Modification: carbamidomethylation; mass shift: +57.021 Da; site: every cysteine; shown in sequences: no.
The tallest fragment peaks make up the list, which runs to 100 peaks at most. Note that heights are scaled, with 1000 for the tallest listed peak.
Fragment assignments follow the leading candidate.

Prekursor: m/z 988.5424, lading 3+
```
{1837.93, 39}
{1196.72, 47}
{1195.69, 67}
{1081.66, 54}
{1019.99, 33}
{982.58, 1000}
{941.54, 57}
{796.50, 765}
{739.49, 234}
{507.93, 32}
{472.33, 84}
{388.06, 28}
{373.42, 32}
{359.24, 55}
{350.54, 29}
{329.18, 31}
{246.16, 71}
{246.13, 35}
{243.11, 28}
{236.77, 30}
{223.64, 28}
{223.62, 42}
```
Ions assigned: y2 (246.16) | y3 (359.24) | y4 (472.33) | y7 (739.49) | y8 (796.50) | y9 (982.58) | y10 (1081.66) | y11 (1195.69) | b10 (941.54) | internal NQ (243.11) | internal GLSA (329.18)
Best hit: IGLSAGPVFVVSDINGNQNVWGPGIILAR (probable)
PTMs: none
Elemental formula: C135H215N37O38
Matched intensity: 87%
Backbone bonds with an ion: 9 of 28
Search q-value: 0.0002
Neutral mass: 2962.605 Da
Residues the ladder does not order: I1-V10, V11-Q18, P23-I25, A28-R29

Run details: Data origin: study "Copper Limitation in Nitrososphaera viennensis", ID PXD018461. Taxon: Nitrososphaera viennensis EN76. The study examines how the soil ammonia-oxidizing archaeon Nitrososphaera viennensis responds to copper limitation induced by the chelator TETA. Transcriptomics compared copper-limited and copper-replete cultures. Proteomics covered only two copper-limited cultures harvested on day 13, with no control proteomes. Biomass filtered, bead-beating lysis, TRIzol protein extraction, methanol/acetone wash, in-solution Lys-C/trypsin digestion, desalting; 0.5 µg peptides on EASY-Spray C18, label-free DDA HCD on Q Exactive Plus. Sample details: strain: EN76; material: cells; treatment: copper limitation (TETA chelator); time: 13 days; extract: TRIzol protein extract. Digestion was done with trypsin. The experiment used Q Exactive Plus as its mass spectrometer. Fragment peaks have been charge-reduced to 1+ wherever their charge could be determined.